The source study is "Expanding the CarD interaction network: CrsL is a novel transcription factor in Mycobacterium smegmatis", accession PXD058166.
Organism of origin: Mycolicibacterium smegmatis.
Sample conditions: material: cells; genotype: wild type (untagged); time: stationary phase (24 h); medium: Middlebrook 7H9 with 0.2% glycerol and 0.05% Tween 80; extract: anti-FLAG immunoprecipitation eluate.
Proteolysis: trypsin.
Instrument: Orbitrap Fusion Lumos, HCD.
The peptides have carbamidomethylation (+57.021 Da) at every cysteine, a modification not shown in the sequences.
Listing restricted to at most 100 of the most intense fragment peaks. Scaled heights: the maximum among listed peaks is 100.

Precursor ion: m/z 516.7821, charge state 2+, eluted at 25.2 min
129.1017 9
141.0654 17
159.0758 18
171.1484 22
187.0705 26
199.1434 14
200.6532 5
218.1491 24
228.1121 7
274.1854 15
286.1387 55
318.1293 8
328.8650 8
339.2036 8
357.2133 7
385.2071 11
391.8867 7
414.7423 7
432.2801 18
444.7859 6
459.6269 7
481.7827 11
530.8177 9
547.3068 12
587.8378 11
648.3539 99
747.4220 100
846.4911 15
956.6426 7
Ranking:
#1 ADVVTDTIAK (secure)
Modifications: none
Share of listed intensity explained: 79%
Backbone bonds with an ion: 6 of 9
From protein: FAD-containing monooxygenase EthA (ethA, A0R665)
Protein positions: 310-319
Taxon: Mycolicibacterium smegmatis
Observed mass: 1031.550 Da
Peak annotations:
y1-H2O: 129.10
a2: 159.08
int. VV-CO: 171.15
b2: 187.07
int. VV: 199.14
y2: 218.15
b3: 286.14
int. TDT: 318.13
a4: 357.21
b4: 385.21
y8-H2O 2+: 414.74
y4: 432.28
y5: 547.31
y6: 648.35
y7: 747.42
y8: 846.49